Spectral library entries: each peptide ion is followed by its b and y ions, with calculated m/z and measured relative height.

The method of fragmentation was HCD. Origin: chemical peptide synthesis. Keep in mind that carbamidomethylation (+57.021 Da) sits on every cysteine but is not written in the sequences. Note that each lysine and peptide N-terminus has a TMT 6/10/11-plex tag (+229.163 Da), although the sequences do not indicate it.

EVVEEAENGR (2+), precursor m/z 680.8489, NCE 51
{175.119, 44%} <y1>
{232.140, 16%} <y2>
{346.183, 22%} <y3>
{359.213, 100%} <b1>
{458.281, 62%} <b2>
{475.226, 3%} <y4>
{546.263, 11%} <y5>
{557.350, 33%} <b3>
{675.306, 4%} <y6>
{686.392, 29%} <b4>
{804.348, 2%} <y7>
{815.435, 11%} <b5>
{886.472, 1%} <b6>
{903.417, 1%} <y8>
{1002.485, 1%} <y9>

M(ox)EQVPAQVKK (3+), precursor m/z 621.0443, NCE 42
{367.270, 7%} <y2++>
{376.276, 36%} <y1>
{377.206, 7%} <b1>
{416.805, 10%} <y3++>
{480.834, 12%} <y4++>
{506.248, 5%} <b2>
{516.352, 5%} <y5++>
{564.879, 100%} <y6++>
{614.413, 13%} <y7++>
{634.307, 11%} <b3>
{678.442, 6%} <y8++>
{733.375, 6%} <b4>
{733.534, 11%} <y2>
{742.964, 9%} <y9++>
{832.602, 8%} <y3>
{960.661, 4%} <y4>
{1031.698, 3%} <y5>
{1128.750, 26%} <y6>
{1227.819, 2%} <y7>
{1485.850, 1%} <b9>

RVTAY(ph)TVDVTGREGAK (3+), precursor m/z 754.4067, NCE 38
{376.276, 24%} <y1>
{386.271, 21%} <b1>
{395.243, 3%} <y5++>
{423.753, 7%} <y6++>
{447.313, 8%} <y2>
{450.731, 3%} <b5++>
{474.277, 9%} <y7++>
{485.340, 7%} <b2>
{501.255, 3%} <b6++>
{504.334, 14%} <y3>
{523.811, 100%} <y8++>
{581.325, 7%} <y9++>
{586.387, 2%} <b3>
{608.302, 18%} <b8++>
{630.859, 3%} <y10++>
{633.377, 18%} <y4>
{657.836, 3%} <b9++>
{814.922, 6%} <b12++>
{838.416, 7%} <y13++>
{888.940, 12%} <y14++>
{938.474, 10%} <y15++>
{943.472, 4%} <b15++>
{1215.597, 19%} <b8>

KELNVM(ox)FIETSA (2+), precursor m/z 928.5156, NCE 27
{177.087, 10%} <y2>
{278.135, 11%} <y3>
{407.177, 6%} <y4>
{520.261, 3%} <y5>
{587.428, 6%} <b1>
{595.354, 59%} <b6++>
{667.330, 2%} <y6>
{668.889, 100%} <b7++>
{716.471, 6%} <b2>
{725.431, 84%} <b8++>
{789.952, 95%} <b9++>
{814.365, 1%} <y7>
{829.555, 5%} <b3>
{840.476, 38%} <b10++>
{883.992, 11%} <b11++>
{943.598, 7%} <b4>
{1042.666, 9%} <b5>
{1189.702, 5%} <b6>
{1336.770, 3%} <b7>
{1449.854, 2%} <b8>

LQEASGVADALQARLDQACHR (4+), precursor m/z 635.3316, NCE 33
{175.119, 5%} <y1>
{343.254, 4%} <b1>
{456.570, 1%} <y11+++>
{471.313, 10%} <b2>
{518.592, 1%} <y13+++>
{528.262, 2%} <y8++>
{542.271, 5%} <y14+++>
{563.780, 9%} <y9++>
{600.355, 27%} <b3>
{627.810, 19%} <y10++>
{671.304, 4%} <y5>
{671.393, 14%} <b4>
{684.352, 22%} <y11++>
{719.870, 37%} <y12++>
{758.425, 11%} <b5>
{777.384, 55%} <y13++>
{812.902, 100%} <y14++>
{815.446, 54%} <b6>
{862.436, 9%} <y15++>
{890.947, 17%} <y16++>
{914.514, 9%} <b7>
{934.463, 18%} <y17++>

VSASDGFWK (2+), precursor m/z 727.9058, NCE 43
{329.239, 81%} <b1>
{376.276, 100%} <y1>
{416.271, 56%} <b2>
{487.308, 31%} <b3>
{562.355, 56%} <y2>
{574.340, 20%} <b4>
{689.367, 89%} <b5>
{709.423, 15%} <y3>
{746.388, 40%} <b6>
{766.445, 74%} <y4>
{881.472, 13%} <y5>
{893.457, 34%} <b7>
{968.504, 16%} <y6>
{1039.541, 6%} <y7>
{1079.536, 10%} <b8>
{1126.573, 28%} <y8>

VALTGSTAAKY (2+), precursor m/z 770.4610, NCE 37
{329.239, 78%} <b1>
{400.276, 100%} <b2>
{513.360, 44%} <b3>
{539.339, 32%} <y2>
{610.376, 28%} <y3>
{614.407, 21%} <b4>
{671.429, 13%} <b5>
{681.413, 28%} <y4>
{758.461, 15%} <b6>
{782.461, 10%} <y5>
{859.509, 17%} <b7>
{926.514, 24%} <y7>
{930.546, 17%} <b8>
{1001.583, 13%} <b9>
{1027.562, 23%} <y8>
{1140.646, 14%} <y9>
{1211.683, 10%} <y10>

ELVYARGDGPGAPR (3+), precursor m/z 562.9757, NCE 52
{172.108, 8%} <y3++>
{175.119, 39%} <y1>
{249.145, 2%} <y5++>
{272.172, 22%} <y2>
{343.209, 6%} <y3>
{359.213, 100%} <b1>
{400.230, 15%} <y4>
{472.297, 89%} <b2>
{477.249, 1%} <y10++>
{481.287, 2%} <b6++>
{497.283, 12%} <y5>
{554.305, 64%} <y6>
{567.311, 22%} <b8++>
{571.365, 59%} <b3>
{595.822, 8%} <b9++>
{669.331, 2%} <y7>
{672.859, 1%} <b11++>
{726.353, 7%} <y8>
{734.429, 18%} <b4>
{805.466, 5%} <b5>

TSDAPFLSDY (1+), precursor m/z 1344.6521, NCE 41
{182.081, 1%} <y1>
{297.108, 1%} <y2>
{331.218, 11%} <b1>
{418.250, 8%} <b2>
{533.277, 100%} <b3>
{604.314, 15%} <b4>
{701.367, 7%} <b5>
{848.435, 3%} <b6>

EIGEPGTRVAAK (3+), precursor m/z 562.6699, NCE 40
{359.213, 49%} <b1>
{376.276, 28%} <y1>
{387.263, 3%} <y5++>
{437.787, 2%} <y6++>
{447.313, 28%} <y2>
{472.297, 21%} <b2>
{514.824, 100%} <y8++>
{518.350, 44%} <y3>
{529.318, 29%} <b3>
{535.296, 9%} <b8++>
{584.830, 2%} <b9++>
{607.856, 9%} <y10++>
{617.418, 24%} <y4>
{620.348, 3%} <b10++>
{655.867, 5%} <b11++>
{658.361, 90%} <b4>
{664.398, 17%} <y11++>
{755.414, 2%} <b5>
{812.435, 9%} <b6>
{913.483, 5%} <b7>
{1028.641, 6%} <y8>
{1214.705, 3%} <y10>

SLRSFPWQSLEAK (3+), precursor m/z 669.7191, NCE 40
{293.697, 19%} <b3++>
{317.202, 11%} <b1>
{337.213, 12%} <b4++>
{376.276, 75%} <y1>
{410.748, 13%} <b5++>
{430.286, 13%} <b2>
{447.313, 100%} <y2>
{459.274, 26%} <b6++>
{552.314, 24%} <b7++>
{576.355, 81%} <y3>
{586.387, 7%} <b3>
{616.343, 48%} <b8++>
{659.859, 44%} <b9++>
{673.419, 6%} <b4>
{689.440, 41%} <y4>
{716.401, 15%} <b10++>
{776.472, 81%} <y5>
{780.922, 31%} <b11++>
{816.441, 6%} <b12++>
{820.488, 15%} <b5>
{904.530, 27%} <y6>
{1090.609, 12%} <y7>
{1103.620, 21%} <b7>
{1187.662, 16%} <y8>
{1231.678, 9%} <b8>
{1318.711, 7%} <b9>
{1560.837, 6%} <b11>

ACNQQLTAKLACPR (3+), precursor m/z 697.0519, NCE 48
{175.119, 46%} <y1>
{272.172, 55%} <y2>
{301.207, 100%} <b1>
{432.202, 20%} <y3>
{461.238, 85%} <b2>
{487.294, 7%} <y6++>
{503.239, 29%} <y4>
{575.281, 60%} <b3>
{616.324, 20%} <y5>
{703.339, 38%} <b4>
{737.416, 6%} <b9++>
{831.398, 33%} <b5>
{944.482, 11%} <b6>
{973.581, 5%} <y6>
{1044.619, 5%} <y7>
{1116.567, 5%} <b8>
{1145.666, 8%} <y8>
{1258.750, 5%} <y9>

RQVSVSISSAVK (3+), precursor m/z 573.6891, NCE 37
{193.639, 2%} <b1++>
{238.176, 1%} <y2++>
{257.669, 4%} <b2++>
{307.203, 3%} <b3++>
{350.719, 20%} <b4++>
{376.276, 92%} <y1>
{400.253, 14%} <b5++>
{443.769, 100%} <b6++>
{460.784, 3%} <y7++>
{475.344, 67%} <y2>
{500.311, 33%} <b7++>
{510.319, 2%} <y8++>
{543.827, 39%} <b8++>
{546.381, 48%} <y3>
{587.343, 28%} <b9++>
{613.398, 2%} <b3>
{622.862, 17%} <b10++>
{633.413, 58%} <y4>
{672.396, 6%} <b11++>
{700.430, 12%} <b4>
{720.445, 91%} <y5>
{799.499, 10%} <b5>
{833.529, 9%} <y6>
{886.531, 37%} <b6>
{920.561, 12%} <y7>
{999.615, 7%} <b7>
{1019.630, 2%} <y8>
{1086.647, 4%} <b8>
{1106.662, 2%} <y9>
{1173.679, 2%} <b9>
{1244.716, 5%} <b10>